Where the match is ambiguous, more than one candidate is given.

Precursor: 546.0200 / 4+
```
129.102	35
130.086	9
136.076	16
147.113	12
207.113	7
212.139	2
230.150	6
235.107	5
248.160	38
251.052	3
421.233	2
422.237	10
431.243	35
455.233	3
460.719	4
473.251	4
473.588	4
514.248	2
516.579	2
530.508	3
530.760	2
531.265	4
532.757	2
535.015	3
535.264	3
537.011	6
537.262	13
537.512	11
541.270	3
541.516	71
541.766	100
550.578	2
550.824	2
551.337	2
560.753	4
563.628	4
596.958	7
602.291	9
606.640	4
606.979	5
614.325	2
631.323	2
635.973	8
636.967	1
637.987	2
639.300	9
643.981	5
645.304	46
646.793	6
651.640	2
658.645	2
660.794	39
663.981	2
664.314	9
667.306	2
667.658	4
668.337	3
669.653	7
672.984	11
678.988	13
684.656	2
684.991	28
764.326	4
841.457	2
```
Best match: YAEERDRAEAEAREKETK (high, 99%)
Precursor mass error: +2.3 ppm; Matched intensity: 73%; Bonds covered: 11 of 17; Observed mass: 2180.051 Da; Order not shown by the fragments: Y1-A2, R5-D6, A8-E9, A10-E11, A12-R13, E14-K15
Peak identities: 541.766: p-NH3^4, 541.516: p-H2O^4, 645.304: b16^3, 660.794: b11^2, 248.160: y2, 431.243: y7^2, 129.102: y1-H2O, 136.076: immonium Y, 678.988: b17^3, 147.113: y1, 422.237: y7-H2O^2, 130.086: y1-NH3, 602.291: b15^3, 207.113: a2, 230.150: y2-H2O, 606.979: y15^3 isotope, 235.107: b2, 560.753: b9^2, 764.326: b6, 606.640: y15^3, 473.588: y12^3 isotope, 563.628: y14^3, 473.251: y12^3, 460.719: b7^2, 455.233: y15^4, 516.579: b13^3, 631.323: y11^2

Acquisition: In terms of species, the sample is from Homo sapiens. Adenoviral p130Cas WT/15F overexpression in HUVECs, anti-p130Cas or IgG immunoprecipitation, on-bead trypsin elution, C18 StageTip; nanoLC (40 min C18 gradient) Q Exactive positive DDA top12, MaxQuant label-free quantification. Sample conditions: strain: HUVEC; material: endothelial cell lysate immunoprecipitate; genotype: p130Cas 15F mutant overexpression; treatment: VEGF; time: 30 min; extract: p130Cas IP; method: nanoLC-MS/MS Q Exactive, label-free DDA. The proteins were cleaved with trypsin. MS/MS fragmentation: HCD.